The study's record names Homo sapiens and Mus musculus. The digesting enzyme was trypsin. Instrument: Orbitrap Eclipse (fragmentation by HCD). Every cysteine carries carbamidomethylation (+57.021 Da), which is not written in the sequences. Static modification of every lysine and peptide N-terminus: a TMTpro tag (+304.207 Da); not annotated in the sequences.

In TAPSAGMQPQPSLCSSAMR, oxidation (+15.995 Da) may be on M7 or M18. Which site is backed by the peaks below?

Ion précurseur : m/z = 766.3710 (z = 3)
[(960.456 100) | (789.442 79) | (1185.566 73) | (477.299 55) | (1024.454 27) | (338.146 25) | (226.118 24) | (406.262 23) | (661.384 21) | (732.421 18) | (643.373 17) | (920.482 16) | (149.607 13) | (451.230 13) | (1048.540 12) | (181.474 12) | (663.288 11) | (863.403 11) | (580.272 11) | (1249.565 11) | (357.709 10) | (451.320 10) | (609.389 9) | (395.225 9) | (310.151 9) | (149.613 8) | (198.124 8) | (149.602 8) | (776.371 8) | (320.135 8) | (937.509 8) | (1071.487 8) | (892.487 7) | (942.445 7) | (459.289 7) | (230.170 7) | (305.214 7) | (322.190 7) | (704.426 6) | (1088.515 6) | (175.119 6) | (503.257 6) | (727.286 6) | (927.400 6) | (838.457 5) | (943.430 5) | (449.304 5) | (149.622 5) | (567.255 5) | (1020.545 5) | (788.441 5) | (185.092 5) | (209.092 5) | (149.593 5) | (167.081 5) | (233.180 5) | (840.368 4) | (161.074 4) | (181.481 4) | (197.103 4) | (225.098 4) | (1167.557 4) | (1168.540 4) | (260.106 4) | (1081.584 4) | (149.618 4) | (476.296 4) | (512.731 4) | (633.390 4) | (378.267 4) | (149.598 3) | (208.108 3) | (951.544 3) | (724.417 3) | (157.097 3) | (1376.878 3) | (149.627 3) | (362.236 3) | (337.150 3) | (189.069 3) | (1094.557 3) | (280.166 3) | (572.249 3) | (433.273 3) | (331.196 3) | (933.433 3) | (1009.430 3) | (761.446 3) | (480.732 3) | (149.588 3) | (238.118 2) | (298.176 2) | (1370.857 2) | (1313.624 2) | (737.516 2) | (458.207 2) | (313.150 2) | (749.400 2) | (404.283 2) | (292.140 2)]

Site: M18. Peptide: TAPSAGMQPQPSLCSSAM(+15.99)R. There is a fit between b7 at 920.482, y9 at 1024.454 and b8 at 1048.540 and M18, and none between b7 at 920.482, y9 at 1024.454 and b8 at 1048.540 and M7.

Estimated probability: 0.99
Annotated peaks:
175.119: y1
260.106: internal AGM
280.166: internal PSL-18
298.176: internal PSL
305.214: tag ion
313.150: internal QPS
378.267: a1
406.262: b1
449.304: a2
451.230: internal QPQP
458.207: internal PSLC
459.289: b2-18
477.299: b2
480.732: y9-64^2
503.257: y5-64
512.731: y9^2
567.255: y5
572.249: internal PSAGMQ
633.390: a4
643.373: b4-18
661.384: b4
663.288: y6-64
704.426: a5
727.286: y6
732.421: b5
761.446: a6
776.371: y7-64
789.442: b6
840.368: y7
863.403: y8-64
892.487: a7
920.482: b7
927.400: y8
960.456: y9-64
1020.545: a8
1024.454: y9
1048.540: b8
1088.515: y10-64
1185.566: y11-64
1249.565: y11
1313.624: y12-64